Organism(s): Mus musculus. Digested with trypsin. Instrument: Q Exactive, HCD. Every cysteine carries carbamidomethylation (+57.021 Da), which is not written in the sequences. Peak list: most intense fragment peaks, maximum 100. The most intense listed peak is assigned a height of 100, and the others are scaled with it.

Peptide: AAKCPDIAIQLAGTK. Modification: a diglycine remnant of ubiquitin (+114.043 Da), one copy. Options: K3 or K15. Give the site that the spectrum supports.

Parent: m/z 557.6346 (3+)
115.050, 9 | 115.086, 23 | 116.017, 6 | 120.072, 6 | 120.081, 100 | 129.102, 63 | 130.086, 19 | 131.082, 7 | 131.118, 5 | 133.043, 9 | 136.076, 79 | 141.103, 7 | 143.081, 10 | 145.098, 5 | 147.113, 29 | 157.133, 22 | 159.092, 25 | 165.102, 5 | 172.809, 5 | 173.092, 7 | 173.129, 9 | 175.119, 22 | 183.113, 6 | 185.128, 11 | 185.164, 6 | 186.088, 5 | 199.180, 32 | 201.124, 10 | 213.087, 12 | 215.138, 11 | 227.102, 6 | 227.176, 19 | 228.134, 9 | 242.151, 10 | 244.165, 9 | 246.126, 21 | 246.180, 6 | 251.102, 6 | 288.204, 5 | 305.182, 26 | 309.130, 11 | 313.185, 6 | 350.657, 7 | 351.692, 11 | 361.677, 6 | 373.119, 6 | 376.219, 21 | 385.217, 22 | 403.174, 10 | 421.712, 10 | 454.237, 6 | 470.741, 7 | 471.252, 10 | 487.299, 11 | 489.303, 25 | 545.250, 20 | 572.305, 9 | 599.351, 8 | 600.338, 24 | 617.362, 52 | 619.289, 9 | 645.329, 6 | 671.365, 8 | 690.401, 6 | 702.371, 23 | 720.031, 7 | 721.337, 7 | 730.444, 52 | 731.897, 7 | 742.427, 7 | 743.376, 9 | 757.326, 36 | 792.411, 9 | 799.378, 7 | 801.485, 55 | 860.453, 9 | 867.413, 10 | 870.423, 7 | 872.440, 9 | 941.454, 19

Compatible with y6 at 617.362, y7 at 730.444 and y8 at 801.485: K3. Not compatible: K15. The site of modification is K3; the peptide is AAK(+114.04)CPDIAIQLAGTK.

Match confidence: 99%
Matched peaks: 115.086 a2; 129.102 y1-H2O; 130.086 y1-NH3; 133.043 imm C(cam); 143.081 b2; 147.113 y1; 242.151 int(LAG); 305.182 y3; 313.185 int(AIQ); 373.119 int(CPD); 376.219 y4; 385.217 b3; 489.303 y5; 545.250 b4; 599.351 y6-H2O; 600.338 y6-NH3; 617.362 y6; 730.444 y7; 757.326 b6; 801.485 y8; 870.423 b7; 941.454 b8